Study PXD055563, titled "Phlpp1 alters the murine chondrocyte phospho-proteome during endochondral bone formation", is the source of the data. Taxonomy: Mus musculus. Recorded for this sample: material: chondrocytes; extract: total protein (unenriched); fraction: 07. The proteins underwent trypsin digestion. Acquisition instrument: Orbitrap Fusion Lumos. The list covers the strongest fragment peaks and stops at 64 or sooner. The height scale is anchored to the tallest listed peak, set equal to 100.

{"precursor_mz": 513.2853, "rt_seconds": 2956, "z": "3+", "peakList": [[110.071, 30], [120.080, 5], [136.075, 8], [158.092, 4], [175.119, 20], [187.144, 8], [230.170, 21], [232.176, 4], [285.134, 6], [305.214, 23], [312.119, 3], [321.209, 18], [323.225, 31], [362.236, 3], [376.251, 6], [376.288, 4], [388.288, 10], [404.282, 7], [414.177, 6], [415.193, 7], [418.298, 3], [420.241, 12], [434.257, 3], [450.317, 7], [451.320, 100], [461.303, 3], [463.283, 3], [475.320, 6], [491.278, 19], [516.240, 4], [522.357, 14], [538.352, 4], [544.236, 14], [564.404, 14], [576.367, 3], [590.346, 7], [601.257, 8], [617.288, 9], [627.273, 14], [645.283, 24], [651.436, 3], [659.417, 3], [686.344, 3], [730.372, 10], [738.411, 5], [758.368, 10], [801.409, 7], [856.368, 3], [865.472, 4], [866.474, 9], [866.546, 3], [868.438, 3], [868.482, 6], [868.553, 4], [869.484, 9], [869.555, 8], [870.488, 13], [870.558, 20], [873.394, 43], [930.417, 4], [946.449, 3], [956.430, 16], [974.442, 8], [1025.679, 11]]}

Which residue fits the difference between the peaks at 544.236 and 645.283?
Gap 101.047: threonine (T), residue mass 101.048.

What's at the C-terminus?
K, that is, lysine.

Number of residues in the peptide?
10 residues in total.

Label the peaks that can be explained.
451.32 y1, 873.39 b7, 645.28 b5, 305.21 whole tag, 956.43 b8-H2O, 564.40 y2, 627.27 b5-H2O, 544.24 b4, 730.37 a6, 758.37 b6, 617.29 a5, 974.44 b8, 415.19 b3, 516.24 a4, 946.45 a8, 856.37 b7-NH3

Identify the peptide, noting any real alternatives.
REEETLDTIK(tmtpro) (0.99)